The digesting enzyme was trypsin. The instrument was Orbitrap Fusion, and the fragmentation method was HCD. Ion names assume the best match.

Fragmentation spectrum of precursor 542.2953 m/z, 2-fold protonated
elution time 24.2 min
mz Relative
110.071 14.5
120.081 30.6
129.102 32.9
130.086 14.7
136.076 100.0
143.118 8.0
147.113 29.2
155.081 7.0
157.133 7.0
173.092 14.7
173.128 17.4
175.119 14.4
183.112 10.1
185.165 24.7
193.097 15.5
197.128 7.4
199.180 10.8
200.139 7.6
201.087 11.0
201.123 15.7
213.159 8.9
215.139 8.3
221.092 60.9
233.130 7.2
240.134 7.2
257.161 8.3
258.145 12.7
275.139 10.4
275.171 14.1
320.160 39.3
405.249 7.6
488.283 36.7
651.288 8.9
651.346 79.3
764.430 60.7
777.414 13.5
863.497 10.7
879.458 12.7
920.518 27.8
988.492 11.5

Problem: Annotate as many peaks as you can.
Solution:
* 147.113 = y(1) +K
* 275.171 = y(2) +Q
* 488.283 = y(5) +GGV
* 651.346 = y(6) +Y
* 764.430 = y(7) +I
* 863.497 = y(8) +V
* 920.518 = y(9) +G
* 221.092 = b(2) +YG
* 320.160 = b(3) +V
* 129.102 = y(1)-H2O
* 130.086 = y(1)-NH3
* 257.161 = y(2)-H2O
* 258.145 = y(2)-NH3
* 193.097 = a(2)
* 185.165 = VI-CO internal
* 213.159 = VI internal
* 136.076 = imm Y

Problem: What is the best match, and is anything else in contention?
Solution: YGVIYGGVQK (very strong, 99%)

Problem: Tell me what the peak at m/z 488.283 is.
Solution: The m/z 488.283 peak is y(5), meaning the last 5 residues (GGVQK), charge 1+.

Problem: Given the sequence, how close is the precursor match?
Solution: The mass error is 0.0 ppm, as the calculated m/z is 542.2953.

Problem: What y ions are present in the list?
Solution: y1, y2, y5, y6, y7, y8 and y9.

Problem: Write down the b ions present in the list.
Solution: b2 and b3.